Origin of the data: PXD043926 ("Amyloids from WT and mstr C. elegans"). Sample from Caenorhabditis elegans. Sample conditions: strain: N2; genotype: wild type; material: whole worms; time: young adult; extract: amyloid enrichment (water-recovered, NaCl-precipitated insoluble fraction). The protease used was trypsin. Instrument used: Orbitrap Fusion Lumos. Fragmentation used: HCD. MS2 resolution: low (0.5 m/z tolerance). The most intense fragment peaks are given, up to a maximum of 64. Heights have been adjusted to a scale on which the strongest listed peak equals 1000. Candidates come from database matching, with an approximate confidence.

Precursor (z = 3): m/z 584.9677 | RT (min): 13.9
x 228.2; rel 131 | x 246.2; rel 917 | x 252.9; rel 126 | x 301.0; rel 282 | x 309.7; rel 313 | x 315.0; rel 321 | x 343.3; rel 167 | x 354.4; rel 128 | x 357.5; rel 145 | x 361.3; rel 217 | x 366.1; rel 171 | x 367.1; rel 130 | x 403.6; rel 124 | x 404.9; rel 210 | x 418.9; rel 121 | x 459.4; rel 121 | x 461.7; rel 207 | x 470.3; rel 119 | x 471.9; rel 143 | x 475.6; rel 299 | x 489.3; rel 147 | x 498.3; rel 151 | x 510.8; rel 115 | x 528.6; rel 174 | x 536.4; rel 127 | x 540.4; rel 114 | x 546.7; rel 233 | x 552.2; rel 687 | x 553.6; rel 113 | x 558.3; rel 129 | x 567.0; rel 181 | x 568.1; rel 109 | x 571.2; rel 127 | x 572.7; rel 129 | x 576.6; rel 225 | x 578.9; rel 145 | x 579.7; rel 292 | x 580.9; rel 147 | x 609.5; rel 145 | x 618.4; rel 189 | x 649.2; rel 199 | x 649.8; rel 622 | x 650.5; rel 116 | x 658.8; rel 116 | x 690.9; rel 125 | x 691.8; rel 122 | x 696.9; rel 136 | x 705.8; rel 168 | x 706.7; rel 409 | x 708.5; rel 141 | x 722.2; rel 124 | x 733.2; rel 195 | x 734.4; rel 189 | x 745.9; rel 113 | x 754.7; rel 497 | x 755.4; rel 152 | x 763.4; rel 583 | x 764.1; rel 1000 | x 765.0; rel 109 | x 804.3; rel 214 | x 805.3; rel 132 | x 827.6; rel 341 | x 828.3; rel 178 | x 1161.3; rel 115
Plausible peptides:
1. VKDLHDQLADEKDAR, 99%
Elemental formula: C73H121N23O27; Monoisotopic mass: 1751.8802 Da; Error: +0.6 ppm; Share of listed intensity explained: 49%; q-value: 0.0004; Species: Caenorhabditis elegans
Marked peaks:
x 228.2; rel 131; id b2 or y2-H2O | x 246.2; rel 917; id y2 | x 252.9; rel 126; id unknown | x 301.0; rel 282; id unknown | x 309.7; rel 313; id y5^2 | x 315.0; rel 321; id a3 | x 343.3; rel 167; id b3 or y3-H2O | x 354.4; rel 128; id unknown | x 357.5; rel 145; id unknown | x 361.3; rel 217; id y3 | x 366.1; rel 171; id unknown | x 367.1; rel 130; id unknown | x 403.6; rel 124; id unknown | x 404.9; rel 210; id unknown | x 418.9; rel 121; id b7^2 | x 459.4; rel 121; id y8^2 | x 461.7; rel 207; id unknown | x 470.3; rel 119; id unknown | x 471.9; rel 143; id unknown | x 475.6; rel 299; id b8^2 | x 489.3; rel 147; id y4 | x 498.3; rel 151; id unknown | x 510.8; rel 115; id b9^2 | x 528.6; rel 174; id unknown | x 536.4; rel 127; id unknown | x 540.4; rel 114; id unknown | x 546.7; rel 233; id unknown | x 552.2; rel 687; id y14^3 | x 553.6; rel 113; id unknown | x 558.3; rel 129; id unknown | x 567.0; rel 181; id unknown | x 568.1; rel 109; id unknown | x 571.2; rel 127; id unknown | x 572.7; rel 129; id unknown | x 576.6; rel 225; id unknown | x 578.9; rel 145; id unknown | x 579.7; rel 292; id unknown | x 580.9; rel 147; id y10^2 | x 609.5; rel 145; id unknown | x 618.4; rel 189; id y5 | x 649.2; rel 199; id unknown | x 649.8; rel 622; id y11^2 | x 650.5; rel 116; id unknown | x 658.8; rel 116; id unknown | x 690.9; rel 125; id unknown | x 691.8; rel 122; id unknown | x 696.9; rel 136; id b12^2 or y12-H2O^2 | x 705.8; rel 168; id y12^2 | x 706.7; rel 409; id unknown | x 708.5; rel 141; id b6 | x 722.2; rel 124; id unknown | x 733.2; rel 195; id y6 | x 734.4; rel 189; id unknown | x 745.9; rel 113; id unknown | x 754.7; rel 497; id b13^2 | x 755.4; rel 152; id unknown | x 763.4; rel 583; id y13^2 | x 764.1; rel 1000; id unknown | x 765.0; rel 109; id unknown | x 804.3; rel 214; id y7 | x 805.3; rel 132; id y7 isotope | x 827.6; rel 341; id y14^2 | x 828.3; rel 178; id unknown | x 1161.3; rel 115; id unknown